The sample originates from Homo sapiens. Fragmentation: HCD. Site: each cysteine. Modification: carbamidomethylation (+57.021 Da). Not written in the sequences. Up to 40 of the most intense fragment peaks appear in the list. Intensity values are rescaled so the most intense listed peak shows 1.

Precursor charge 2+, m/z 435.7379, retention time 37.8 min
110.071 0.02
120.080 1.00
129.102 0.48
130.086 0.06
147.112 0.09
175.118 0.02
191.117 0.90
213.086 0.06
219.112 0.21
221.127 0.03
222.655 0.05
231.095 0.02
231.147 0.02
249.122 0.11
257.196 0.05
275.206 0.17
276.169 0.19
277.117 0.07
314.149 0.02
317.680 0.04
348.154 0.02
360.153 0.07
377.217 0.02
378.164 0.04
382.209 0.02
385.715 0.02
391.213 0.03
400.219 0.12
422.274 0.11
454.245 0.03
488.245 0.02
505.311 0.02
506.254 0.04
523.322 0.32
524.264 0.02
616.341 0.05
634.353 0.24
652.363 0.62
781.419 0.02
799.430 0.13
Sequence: AFETFKK (0.99)
Chemical formula: C42H63N9O11 | Calculated mass: 869.4647 Da | Precursor mass error: -4.0 ppm | Bonds covered: 6 of 6 | Measured neutral mass: 869.461 Da
Fragment matches:
110.071 0.02 <n/a>
120.080 1.00 <imm(F)>
129.102 0.48 <y(1)-H2O>
130.086 0.06 <y(1)-NH3>
147.112 0.09 <y(1)>
175.118 0.02 <n/a>
191.117 0.90 <a(2)>
213.086 0.06 <int ET-H2O>
219.112 0.21 <b(2)>
221.127 0.03 <int TF-CO>
222.655 0.05 <n/a>
231.095 0.02 <int ET>
231.147 0.02 <n/a>
249.122 0.11 <int TF>
257.196 0.05 <y(2)-H2O>
275.206 0.17 <y(2)>
276.169 0.19 <int FK>
277.117 0.07 <int FE>
314.149 0.02 <n/a>
317.680 0.04 <y(5)-H2O^2+>
348.154 0.02 <b(3)>
360.153 0.07 <int FET-H2O>
377.217 0.02 <int TFK>
378.164 0.04 <int FET>
382.209 0.02 <n/a>
385.715 0.02 <n/a>
391.213 0.03 <y(6)-H2O^2+>
400.219 0.12 <y(6)^2+>
422.274 0.11 <y(3)>
454.245 0.03 <n/a>
488.245 0.02 <n/a>
505.311 0.02 <y(4)-H2O>
506.254 0.04 <n/a>
523.322 0.32 <y(4)>
524.264 0.02 <n/a>
616.341 0.05 <n/a>
634.353 0.24 <y(5)-H2O>
652.363 0.62 <y(5)>
781.419 0.02 <y(6)-H2O>
799.430 0.13 <y(6)>